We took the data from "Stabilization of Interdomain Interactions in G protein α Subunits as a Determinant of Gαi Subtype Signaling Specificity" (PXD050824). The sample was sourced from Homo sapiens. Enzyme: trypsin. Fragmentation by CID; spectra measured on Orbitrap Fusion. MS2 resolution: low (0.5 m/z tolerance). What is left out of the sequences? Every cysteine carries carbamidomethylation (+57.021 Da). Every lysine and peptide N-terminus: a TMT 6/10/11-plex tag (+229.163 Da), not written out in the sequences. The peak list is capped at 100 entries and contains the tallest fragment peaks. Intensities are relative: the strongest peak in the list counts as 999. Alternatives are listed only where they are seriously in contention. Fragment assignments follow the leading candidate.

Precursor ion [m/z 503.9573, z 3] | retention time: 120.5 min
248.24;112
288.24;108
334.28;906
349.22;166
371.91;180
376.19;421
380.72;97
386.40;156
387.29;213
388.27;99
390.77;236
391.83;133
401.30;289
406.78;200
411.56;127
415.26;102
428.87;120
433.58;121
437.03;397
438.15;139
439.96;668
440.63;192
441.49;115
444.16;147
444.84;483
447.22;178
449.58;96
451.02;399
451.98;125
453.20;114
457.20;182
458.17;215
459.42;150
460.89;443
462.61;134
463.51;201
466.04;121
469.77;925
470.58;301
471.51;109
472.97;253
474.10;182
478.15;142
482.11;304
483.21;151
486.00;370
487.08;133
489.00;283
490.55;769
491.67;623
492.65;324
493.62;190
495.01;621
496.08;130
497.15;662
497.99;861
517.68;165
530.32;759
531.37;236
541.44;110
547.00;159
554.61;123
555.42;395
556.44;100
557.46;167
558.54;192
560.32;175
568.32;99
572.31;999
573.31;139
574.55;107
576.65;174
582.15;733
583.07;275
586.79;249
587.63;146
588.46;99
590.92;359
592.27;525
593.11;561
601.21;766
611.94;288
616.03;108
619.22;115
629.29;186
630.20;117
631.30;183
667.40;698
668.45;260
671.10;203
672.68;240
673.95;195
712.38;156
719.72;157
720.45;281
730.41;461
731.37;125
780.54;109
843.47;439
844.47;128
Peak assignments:
y2 +LR: 288.24
y3 +L: 401.30
y4 +E: 530.32
y5 +H: 667.40
y5++: 334.28
y6 +L: 780.54
y6++: 390.77
y8++ +GT: 469.77
b2 +NL: 457.20
b3 +N(+0.98): 572.31
b4 +G: 629.29
b5 +T: 730.41
b6 +L: 843.47
b8++ +HE: 555.42
b9++ +L: 611.94
precursor-H2O+++: 497.99
y4 13C: 531.37
b3 13C: 573.31
b5 13C: 731.37
b6 13C: 844.47
Best candidate: NLN(+0.98)GTLHELLR
Confidence in the match: 0.75
Other candidates: N(+0.98)LNGTLHELLR, probability 0.20
Localization is not certain.
Protein match: Delta-1-pyrroline-5-carboxylate synthase (ALDH18A1, P54886)
Position in protein: 202-212
Neutral mass: 1508.850 Da